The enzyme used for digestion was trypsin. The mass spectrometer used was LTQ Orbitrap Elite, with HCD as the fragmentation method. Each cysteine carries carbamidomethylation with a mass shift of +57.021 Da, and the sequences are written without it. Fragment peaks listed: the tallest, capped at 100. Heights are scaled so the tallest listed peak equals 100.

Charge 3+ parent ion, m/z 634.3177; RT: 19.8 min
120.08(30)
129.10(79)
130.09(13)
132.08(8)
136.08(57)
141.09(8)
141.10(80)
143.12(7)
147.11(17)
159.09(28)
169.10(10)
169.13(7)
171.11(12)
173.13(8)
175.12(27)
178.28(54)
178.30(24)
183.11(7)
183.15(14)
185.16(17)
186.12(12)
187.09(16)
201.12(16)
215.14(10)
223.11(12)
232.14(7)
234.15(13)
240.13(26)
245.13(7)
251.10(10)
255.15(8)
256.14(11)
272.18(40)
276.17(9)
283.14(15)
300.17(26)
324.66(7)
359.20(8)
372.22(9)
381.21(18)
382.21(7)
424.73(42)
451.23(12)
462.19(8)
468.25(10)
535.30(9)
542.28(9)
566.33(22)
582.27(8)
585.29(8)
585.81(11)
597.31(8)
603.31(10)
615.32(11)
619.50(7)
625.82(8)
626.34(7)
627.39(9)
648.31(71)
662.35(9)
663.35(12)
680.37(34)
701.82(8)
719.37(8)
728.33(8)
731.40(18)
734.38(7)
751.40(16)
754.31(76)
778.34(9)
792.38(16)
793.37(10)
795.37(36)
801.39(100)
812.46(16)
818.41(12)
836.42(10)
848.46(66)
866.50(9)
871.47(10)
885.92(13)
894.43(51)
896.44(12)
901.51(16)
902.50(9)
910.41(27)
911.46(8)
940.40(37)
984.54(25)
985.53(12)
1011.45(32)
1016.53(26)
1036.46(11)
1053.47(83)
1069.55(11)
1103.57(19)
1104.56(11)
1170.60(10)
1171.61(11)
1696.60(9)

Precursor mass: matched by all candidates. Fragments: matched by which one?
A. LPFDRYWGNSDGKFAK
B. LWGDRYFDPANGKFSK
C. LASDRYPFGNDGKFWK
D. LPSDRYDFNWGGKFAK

B
Count of matched b and y ions: 3 for A, 12 for B, 2 for C and 4 for D.

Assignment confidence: 99%
Ions assigned: 120.08 -> immonium F | 129.10 -> y1-18 | 130.09 -> y1-17 | 136.08 -> immonium Y | 147.11 -> y1 | 159.09 -> immonium W | 234.15 -> y2 | 272.18 -> a2 | 283.14 -> PAN internal | 300.17 -> b2 | 381.21 -> y3 | 424.73 -> y8^2+ | 468.25 -> PANGK internal | 566.33 -> y5 | 582.27 -> DRYF internal | 615.32 -> PANGKF internal | 662.35 -> y6-18 | 663.35 -> y6-17 | 680.37 -> y6 | 734.38 -> y7-17 | 751.40 -> y7 | 792.38 -> y14-18^2+ | 801.39 -> y14^2+ | 848.46 -> y8 | 885.92 -> y15-17^2+ | 894.43 -> y15^2+ | 1036.46 -> b8-17 | 1053.47 -> b8